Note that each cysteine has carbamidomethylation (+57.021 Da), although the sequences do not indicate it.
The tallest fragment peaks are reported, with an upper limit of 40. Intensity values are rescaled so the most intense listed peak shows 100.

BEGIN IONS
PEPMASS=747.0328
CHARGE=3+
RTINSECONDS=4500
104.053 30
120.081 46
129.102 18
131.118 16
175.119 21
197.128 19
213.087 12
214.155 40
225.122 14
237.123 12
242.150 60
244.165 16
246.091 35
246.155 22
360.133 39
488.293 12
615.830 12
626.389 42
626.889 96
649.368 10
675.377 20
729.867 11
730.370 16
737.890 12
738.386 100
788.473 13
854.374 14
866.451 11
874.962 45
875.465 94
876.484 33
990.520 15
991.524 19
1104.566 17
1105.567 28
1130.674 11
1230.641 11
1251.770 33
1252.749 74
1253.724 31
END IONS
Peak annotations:
| m/z | ion |
|---|---|
| 104.053 | immonium M |
| 129.102 | y1-H2O |
| 246.091 | b2 |
| 360.133 | b3 |
| 866.451 | y16-NH3++ |
| 874.962 | y16++ |
| 875.465 | y16++ isotope |
| 1130.674 | y10 |
Sequence: MNNMPDTSSMTLESIALQKK
Match probability: 0.60
Alternative assignments: another sequence or form [0.40]
Observed mass: 2238.077 Da

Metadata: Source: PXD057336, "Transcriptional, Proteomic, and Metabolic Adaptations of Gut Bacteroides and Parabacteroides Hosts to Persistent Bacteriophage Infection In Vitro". Proteolysis was carried out with trypsin. Data were collected with HCD fragmentation on Orbitrap Exploris 480.